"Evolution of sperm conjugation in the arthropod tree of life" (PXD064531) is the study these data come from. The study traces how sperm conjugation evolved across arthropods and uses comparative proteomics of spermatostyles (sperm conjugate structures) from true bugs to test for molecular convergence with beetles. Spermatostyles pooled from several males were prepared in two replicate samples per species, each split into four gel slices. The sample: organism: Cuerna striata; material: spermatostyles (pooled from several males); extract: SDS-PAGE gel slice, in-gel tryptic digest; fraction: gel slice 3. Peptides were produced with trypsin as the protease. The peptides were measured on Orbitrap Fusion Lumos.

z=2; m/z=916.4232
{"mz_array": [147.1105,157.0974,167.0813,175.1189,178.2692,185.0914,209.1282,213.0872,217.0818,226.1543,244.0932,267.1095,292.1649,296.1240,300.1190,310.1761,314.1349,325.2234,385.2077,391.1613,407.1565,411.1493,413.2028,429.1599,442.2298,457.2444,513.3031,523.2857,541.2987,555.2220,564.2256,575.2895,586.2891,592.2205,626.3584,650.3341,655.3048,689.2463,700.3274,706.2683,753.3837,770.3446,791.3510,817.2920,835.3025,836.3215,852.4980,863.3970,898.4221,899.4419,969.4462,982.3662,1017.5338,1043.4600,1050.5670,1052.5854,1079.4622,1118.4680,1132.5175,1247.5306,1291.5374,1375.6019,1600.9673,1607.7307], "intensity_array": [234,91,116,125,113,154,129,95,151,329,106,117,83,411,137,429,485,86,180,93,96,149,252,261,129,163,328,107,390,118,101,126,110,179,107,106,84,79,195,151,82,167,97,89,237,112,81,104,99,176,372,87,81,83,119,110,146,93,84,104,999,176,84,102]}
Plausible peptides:
* KPSEVPDSEYNEFYK, probability 0.99
Mods: none
Molecular formula: C83H118N18O29
Calculated monoisotopic mass: 1830.8312 Da
Error: +0.3 ppm
Explained intensity: 62%
Backbone bonds with an ion: 10 of 14
From protein: Heat shock protein 83 (g.21321, A0A1B6GQM9)
Neutral mass: 1830.832 Da
Order taken from the database: K1-P2, S3-E4, P6-D7, S8-E9
Fragment matches: y1 (147.1105), b2-NH3 (209.1282), b2 (226.1543), y2-H2O (292.1649), internal PSE-H2O (296.1240), internal PDS (300.1190), y2 (310.1761), internal PSE (314.1349), internal NEF (391.1613), internal EYN (407.1565), internal PSEV (413.2028), internal PDSE (429.1599), b4 (442.2298), y3 (457.2444), a5 (513.3031), b5-H2O (523.2857), b5 (541.2987), y4 (586.2891), internal PDSEY (592.2205), y5 (700.3274), internal PDSEYN (706.2683), b7 (753.3837), y6 (863.3970), b9 (969.4462), y8 (1079.4622), b10 (1132.5175), y10 (1291.5374), b12 (1375.6019)